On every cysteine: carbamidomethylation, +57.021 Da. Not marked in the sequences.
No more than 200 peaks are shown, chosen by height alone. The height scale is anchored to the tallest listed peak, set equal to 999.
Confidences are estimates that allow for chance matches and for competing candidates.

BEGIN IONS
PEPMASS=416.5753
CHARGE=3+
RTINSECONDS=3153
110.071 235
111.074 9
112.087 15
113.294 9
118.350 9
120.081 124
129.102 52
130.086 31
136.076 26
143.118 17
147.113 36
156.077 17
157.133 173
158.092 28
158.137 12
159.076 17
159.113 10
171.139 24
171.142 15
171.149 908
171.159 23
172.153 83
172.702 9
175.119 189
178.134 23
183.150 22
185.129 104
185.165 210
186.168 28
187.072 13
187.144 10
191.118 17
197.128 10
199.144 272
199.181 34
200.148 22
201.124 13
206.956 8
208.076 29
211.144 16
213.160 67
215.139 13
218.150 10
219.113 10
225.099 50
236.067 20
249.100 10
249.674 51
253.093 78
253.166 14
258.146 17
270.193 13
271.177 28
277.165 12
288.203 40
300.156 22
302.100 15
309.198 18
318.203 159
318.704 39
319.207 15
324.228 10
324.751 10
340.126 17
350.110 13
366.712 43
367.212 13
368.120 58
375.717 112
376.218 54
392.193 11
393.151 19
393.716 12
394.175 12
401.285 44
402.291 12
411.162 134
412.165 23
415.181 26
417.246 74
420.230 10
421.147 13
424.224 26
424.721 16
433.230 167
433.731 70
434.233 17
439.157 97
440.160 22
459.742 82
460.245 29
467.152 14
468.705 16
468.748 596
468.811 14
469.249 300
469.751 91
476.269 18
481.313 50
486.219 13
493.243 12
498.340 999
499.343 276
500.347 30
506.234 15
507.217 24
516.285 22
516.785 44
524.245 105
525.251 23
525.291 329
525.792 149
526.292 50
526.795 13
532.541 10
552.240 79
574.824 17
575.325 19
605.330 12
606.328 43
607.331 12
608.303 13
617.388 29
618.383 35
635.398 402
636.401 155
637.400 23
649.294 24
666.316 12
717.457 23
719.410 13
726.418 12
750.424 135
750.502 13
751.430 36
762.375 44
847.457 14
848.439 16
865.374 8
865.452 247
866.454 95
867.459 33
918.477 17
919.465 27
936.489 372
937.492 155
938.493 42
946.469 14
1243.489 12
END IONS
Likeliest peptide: VVIADDHPLLR 99%
Modifications: none
Formula: C56H94N16O16
Calculated monoisotopic mass: 1246.7034 Da
Bond coverage: 10 of 10
Protein: Stage 0 sporulation protein A homolog (GQ588_07480, A0A857DJ37)
Protein positions: 4-14
Organism: Dehalobacter restrictus
Neutral mass: 1246.704 Da
Fragment assignments: 175.119: y1, 288.203: y2, 401.285: y3, 498.340: y4, 249.674: y4++, 635.398: y5, 318.203: y5++, 750.424: y6, 375.717: y6++, 865.452: y7, 433.230: y7++, 936.489: y8, 468.748: y8++, 525.291: y9++, 574.824: y10++, 199.144: b2, 158.092: y1-NH3, 270.193: y2-H2O, 271.177: y2-NH3, 481.313: y4-NH3, 366.712: y6-H2O++, 918.477: y8-H2O, 919.465: y8-NH3, 459.742: y8-H2O++, 516.285: y9-H2O++, 171.149: a2, 157.133: int IA-CO, 159.076: int AD-CO, 183.150: int PL-CO, 185.129: int IA, 185.165: int VI-CO, 187.072: int AD, 211.144: int PL, 213.160: int VI, 225.099: int DH-CO, 253.093: int DH, 300.156: int IAD, 302.100: int ADD, 324.228: int PLL, 368.120: int DDH, 415.181: int IADD, 439.157: int ADDH, 110.071: H immonium, 112.087: R-NH3 immonium, 111.074: H immonium iso1, 158.137: int IA-CO iso1, 172.153: a2 iso1, 186.168: int VI-CO iso1, 200.148: b2 iso1, 318.704: y5++ iso1, 319.207: y5++ iso2, 367.212: y6-H2O++ iso1, 376.218: y6++ iso1, 402.291: y3 iso1, 433.731: y7++ iso1, 434.233: y7++ iso2, 440.160: int ADDH iso1, 460.245: y8-H2O++ iso1, 469.249: y8++ iso1, 469.751: y8++ iso2, 499.343: y4 iso1, 500.347: y4 iso2, 525.792: y9++ iso1, 526.292: y9++ iso2, 526.795: y9++ iso3, 575.325: y10++ iso1, 636.401: y5 iso1, 637.400: y5 iso2, 751.430: y6 iso1, 866.454: y7 iso1, 867.459: y7 iso2, 937.492: y8 iso1, 938.493: y8 iso2

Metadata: Proteolysis was carried out with trypsin. Fragmentation by HCD; spectra measured on Orbitrap Exploris 480.